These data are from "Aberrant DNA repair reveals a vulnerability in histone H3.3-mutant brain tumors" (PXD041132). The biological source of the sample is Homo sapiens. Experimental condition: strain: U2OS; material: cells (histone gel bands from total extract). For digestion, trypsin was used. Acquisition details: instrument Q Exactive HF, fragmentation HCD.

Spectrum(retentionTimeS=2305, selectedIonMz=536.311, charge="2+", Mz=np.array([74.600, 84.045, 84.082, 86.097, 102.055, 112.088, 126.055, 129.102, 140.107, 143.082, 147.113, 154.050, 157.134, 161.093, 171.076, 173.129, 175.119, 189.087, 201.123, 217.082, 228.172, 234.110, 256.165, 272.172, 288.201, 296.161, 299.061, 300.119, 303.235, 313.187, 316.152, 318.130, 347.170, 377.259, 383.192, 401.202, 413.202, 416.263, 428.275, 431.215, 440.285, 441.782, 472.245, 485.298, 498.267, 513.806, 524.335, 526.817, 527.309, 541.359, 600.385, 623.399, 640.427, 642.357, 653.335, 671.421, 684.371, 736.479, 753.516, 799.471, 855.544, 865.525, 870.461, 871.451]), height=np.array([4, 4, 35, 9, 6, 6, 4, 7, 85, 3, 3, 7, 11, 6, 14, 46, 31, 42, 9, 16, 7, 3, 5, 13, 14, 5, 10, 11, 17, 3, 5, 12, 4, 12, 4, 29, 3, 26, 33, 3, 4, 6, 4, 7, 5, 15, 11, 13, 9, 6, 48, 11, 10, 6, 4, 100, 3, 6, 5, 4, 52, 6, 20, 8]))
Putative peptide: SEK[Propionyl]AK[Propionyl]QLR
Confidence: probable, 90%
Modifications: propionylation on K3 and propionylation on K5; Molecular formula: C46H82N14O15; Theoretical neutral mass: 1070.6084 Da; Explained intensity: 49%; Bonds covered: 6 of 7; Measured neutral mass: 1070.607 Da; Order not fixed by the main ion series: S1-E2
Peak assignments: 175.119 is y1; 288.201 is y2; 416.263 is y3; 600.385 is y4; 671.421 is y5; 855.544 is y6; 428.275 is y6(2+); 217.082 is b2; 401.202 is b3; 472.245 is b4; 383.192 is b3-18; 189.087 is a2; 527.309 is precursor-18(2+); 228.172 is int. K[Propionyl]A-28; 256.165 is int. K[Propionyl]A; 313.187 is int. K[Propionyl]Q; 440.285 is int. K[Propionyl]AK[Propionyl]; 84.045 is imm(E-18); 86.097 is imm(L/I); 102.055 is imm(E); 112.088 is imm(R-17)